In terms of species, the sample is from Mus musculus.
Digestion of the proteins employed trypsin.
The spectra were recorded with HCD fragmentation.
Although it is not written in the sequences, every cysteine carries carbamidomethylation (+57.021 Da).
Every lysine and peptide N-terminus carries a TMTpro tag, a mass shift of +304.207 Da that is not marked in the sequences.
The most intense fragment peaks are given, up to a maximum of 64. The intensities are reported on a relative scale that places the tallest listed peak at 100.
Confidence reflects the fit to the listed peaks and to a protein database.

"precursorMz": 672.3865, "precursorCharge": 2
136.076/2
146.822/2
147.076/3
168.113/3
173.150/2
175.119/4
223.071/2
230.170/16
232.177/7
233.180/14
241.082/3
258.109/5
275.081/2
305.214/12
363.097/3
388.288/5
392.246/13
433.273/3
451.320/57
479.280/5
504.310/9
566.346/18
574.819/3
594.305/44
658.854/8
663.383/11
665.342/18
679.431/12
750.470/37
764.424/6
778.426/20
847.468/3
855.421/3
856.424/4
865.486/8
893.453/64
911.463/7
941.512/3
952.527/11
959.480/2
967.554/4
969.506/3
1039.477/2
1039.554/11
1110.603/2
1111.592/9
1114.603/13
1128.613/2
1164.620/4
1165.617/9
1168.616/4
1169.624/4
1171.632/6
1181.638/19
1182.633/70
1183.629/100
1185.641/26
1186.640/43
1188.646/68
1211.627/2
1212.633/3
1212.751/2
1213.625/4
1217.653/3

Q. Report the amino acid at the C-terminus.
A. K, lysine.

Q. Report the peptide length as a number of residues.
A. Residue count: 7.

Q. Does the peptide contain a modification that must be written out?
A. No, none.

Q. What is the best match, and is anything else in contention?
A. SSDALDK, probability 99%

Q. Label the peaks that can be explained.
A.
  305.21 whole tag
  392.25 b1
  451.32 y1
  479.28 b2
  566.35 y2
  594.31 b3
  663.38 precursor-H2O(2+)
  665.34 b4
  679.43 y3
  750.47 y4
  778.43 b5
  893.45 b6
  952.53 y6

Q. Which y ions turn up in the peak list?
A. y1, y2, y3, y4 and y6.

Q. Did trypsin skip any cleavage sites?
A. No missed cleavages.

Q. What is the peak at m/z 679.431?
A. m/z 679.431 represents y3, namely the last 3 residues (LDK), charge 1+.

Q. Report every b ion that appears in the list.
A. b1, b2, b3, b4, b5 and b6.